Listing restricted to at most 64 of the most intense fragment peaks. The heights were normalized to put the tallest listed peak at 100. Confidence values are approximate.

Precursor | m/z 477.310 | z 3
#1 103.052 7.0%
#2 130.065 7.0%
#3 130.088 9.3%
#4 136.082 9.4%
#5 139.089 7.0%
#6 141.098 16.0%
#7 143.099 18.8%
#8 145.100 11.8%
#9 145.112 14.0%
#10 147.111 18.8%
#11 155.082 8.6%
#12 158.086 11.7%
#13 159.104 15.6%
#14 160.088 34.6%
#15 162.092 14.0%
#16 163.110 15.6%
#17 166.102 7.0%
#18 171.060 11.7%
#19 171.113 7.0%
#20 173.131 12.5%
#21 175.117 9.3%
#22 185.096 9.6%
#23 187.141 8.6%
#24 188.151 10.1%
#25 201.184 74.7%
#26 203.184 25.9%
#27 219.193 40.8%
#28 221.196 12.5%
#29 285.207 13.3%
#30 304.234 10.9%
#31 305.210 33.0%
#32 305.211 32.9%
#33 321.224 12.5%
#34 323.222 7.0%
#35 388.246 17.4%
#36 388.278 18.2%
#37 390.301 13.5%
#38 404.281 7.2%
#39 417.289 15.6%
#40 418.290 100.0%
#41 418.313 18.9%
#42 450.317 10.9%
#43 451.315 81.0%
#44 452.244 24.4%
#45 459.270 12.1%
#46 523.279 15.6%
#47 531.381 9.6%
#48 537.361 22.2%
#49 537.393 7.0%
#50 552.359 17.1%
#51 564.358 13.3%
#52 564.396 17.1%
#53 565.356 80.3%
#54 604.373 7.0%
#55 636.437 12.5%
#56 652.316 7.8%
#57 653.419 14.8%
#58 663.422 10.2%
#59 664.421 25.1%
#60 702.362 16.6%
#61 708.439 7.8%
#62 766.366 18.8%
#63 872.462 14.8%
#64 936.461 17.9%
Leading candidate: (itraq8)-LFVLTTK(itraq8)
Assignment confidence: 0.99
Modified residues: an iTRAQ 8-plex tag on the N-terminus and an iTRAQ 8-plex tag on K7
Elemental formula: C54[13C]14H116N14[15N]2O16
Calculated mass: 1428.9166 Da
Share of listed intensity explained: 33%
Bonds covered: 6 of 6
Source protein: NudC domain-containing protein 1 (Nudcd1, Q6PIP5)
Order not shown by the fragments: none
Peak assignments: 305.210 [intact tag], 390.301 [a1], 418.290 [b1], 451.315 [y1], 537.361 [a2], 552.359 [y2], 565.356 [b2], 636.437 [a3], 653.419 [y3], 664.421 [b3]

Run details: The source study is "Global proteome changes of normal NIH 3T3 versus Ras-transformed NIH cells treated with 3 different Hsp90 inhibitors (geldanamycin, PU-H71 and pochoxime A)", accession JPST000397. Organism: Mus musculus. Sample conditions: material: cultured fibroblast cells; time: 24 h treatment; medium: DMEM with 10% fetal bovine serum; mixed in run: normal NIH-3T3 and Ras-transformed NIH-3T3 cells treated with vehicle (DMSO), geldanamycin, PU-H71 or pochoxime A. The enzyme used for digestion was trypsin. Which instrument? TripleTOF 5600.